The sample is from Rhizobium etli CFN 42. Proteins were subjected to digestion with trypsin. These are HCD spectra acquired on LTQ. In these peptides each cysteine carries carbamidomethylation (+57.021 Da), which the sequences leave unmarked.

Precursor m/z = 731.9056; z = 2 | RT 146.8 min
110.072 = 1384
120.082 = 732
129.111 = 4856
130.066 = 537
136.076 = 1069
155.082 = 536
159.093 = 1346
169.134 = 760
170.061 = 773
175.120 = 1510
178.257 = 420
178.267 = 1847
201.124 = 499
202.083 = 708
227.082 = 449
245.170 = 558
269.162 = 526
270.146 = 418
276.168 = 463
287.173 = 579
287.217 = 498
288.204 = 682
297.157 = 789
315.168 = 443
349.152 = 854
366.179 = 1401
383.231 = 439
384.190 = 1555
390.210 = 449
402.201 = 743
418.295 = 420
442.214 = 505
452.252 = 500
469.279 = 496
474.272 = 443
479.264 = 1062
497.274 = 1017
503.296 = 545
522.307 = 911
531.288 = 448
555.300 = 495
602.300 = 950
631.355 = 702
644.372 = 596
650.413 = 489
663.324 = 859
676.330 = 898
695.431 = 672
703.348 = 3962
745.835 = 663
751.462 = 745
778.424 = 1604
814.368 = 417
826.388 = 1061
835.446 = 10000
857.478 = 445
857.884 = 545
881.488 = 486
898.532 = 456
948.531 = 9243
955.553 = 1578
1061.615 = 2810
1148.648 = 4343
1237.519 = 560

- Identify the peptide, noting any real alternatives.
  1. GGSLSIIGFQNLTR (prob. 0.99)

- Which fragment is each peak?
  175.120 -> y1, 276.168 -> y2, 503.296 -> y4, 631.355 -> y5, 778.424 -> y6, 835.446 -> y7, 948.531 -> y8, 1061.615 -> y9, 1148.648 -> y10, 202.083 -> b3, 315.168 -> b4, 402.201 -> b5, 522.307 -> y9-18^2+, 297.157 -> b4-18, 384.190 -> b5-18, 497.274 -> b6-18, 287.173 -> a4, 201.124 -> internal SL, 120.082 -> F immonium

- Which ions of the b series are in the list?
  b3, b4 and b5.

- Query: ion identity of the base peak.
  Peak at m/z 835.446, assigned y7: the last 7 residues (GFQNLTR), charge 1+.

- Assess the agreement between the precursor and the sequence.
  The calculated m/z comes out at 731.9043, for an error of +1.8 ppm.